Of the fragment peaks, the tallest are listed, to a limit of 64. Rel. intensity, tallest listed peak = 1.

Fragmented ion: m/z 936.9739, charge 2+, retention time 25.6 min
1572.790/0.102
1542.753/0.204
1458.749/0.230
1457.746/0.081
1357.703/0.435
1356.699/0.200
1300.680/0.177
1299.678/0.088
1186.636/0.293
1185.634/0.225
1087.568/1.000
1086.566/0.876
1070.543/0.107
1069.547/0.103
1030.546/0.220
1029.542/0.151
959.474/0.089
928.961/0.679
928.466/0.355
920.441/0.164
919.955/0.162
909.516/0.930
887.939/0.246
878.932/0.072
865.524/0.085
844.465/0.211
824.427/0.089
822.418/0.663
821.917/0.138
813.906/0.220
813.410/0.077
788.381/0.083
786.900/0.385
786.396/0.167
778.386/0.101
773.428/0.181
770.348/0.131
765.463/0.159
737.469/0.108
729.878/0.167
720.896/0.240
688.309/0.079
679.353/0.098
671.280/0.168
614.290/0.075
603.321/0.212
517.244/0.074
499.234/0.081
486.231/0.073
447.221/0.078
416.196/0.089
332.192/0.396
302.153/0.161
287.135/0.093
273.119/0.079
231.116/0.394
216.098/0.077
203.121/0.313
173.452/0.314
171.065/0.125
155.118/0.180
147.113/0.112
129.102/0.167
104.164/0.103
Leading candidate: VMANTGNVGGQAGIRDGQK, probability 99%
Chemical formula: C75H129N27O27S | Calculated monoisotopic mass: 1871.9272 Da | Error: +3.2 ppm | Share of listed intensity explained: 55% | Backbone bonds with an ion: 14 of 18 | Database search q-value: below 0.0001 | Species: Sulfurospirillum multivorans | Observed mass: 1871.933 Da
Annotation: 1087.568 [y11+i], 1086.566 [y11], 928.961 [precursor-NH3(2+)+i], 332.192 [y3], 231.116 [b2], 928.466 [precursor-NH3(2+)], 203.121 [a2], 1186.636 [y12+i], 1185.634 [y12], 603.321 [y5], 844.465 [y8], 1356.699 [y14], 773.428 [y7], 671.280 [b7-NH3], 129.102 [y1-H2O], 786.396 [y16(2+)], 302.153 [b3], 1029.542 [y10], 821.917 [y17(2+)], 770.348 [b8-NH3], 147.113 [y1], 1070.543 [y11-NH3+i], 1069.547 [y11-NH3], 287.135 [ANT internal], 416.196 [b4], 1299.678 [y13], 1457.746 [y15], 499.234 [b5-H2O], 688.309 [b7], 273.119 [NTG internal], 447.221 [y4], 813.410 [y17-NH3(2+)], 517.244 [b5], 878.932 [y18-NH3(2+)]

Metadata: Organisms in this study: Sulfurospirillum multivorans and Sulfurospirillum cavolei NBRC 109482. Proteins were digested with trypsin. The fragmentation method was HCD, and the measurements were made on Orbitrap Fusion.